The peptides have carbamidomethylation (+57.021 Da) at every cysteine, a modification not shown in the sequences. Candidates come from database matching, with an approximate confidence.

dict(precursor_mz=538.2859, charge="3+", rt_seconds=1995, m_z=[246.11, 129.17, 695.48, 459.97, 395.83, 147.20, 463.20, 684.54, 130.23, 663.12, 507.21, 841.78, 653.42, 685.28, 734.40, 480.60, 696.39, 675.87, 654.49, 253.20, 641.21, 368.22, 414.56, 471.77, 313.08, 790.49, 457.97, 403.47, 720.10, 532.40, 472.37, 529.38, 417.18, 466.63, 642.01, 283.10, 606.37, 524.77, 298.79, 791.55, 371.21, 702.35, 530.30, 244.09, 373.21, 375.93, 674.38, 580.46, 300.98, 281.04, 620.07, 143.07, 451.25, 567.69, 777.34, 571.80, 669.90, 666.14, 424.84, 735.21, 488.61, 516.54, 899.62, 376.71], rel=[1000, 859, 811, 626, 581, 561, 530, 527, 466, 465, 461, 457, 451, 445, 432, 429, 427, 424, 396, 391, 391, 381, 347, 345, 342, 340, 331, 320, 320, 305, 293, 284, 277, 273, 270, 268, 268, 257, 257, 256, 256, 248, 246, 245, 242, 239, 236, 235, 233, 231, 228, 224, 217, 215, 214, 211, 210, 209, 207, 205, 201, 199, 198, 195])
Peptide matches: {"[Carbamyl]-LRPGIDKHDYEVK": 0.70, "something else": 0.30}
Precursor neutral mass: 1611.836 Da
Ions assigned: 129.17: a1 or y1-18, 147.20: y1, 246.11: y2, 395.83: y6(2+), 459.97: y7(2+), 529.38: b9-18(2+), 532.40: parent-18(3+), 580.46: b5, 620.07: b10(2+), 653.42: y5, 684.54: b11(2+), 695.48: b6, 696.39: b6 isotope, 790.49: y6

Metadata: Source organism: Methylorubrum extorquens PA1. The sample: strain: PA1; material: bacterial cells. The enzyme used for digestion was trypsin. Which instrument and fragmentation? Orbitrap Fusion and HCD. The fragment scans are low resolution (about ±0.5 m/z).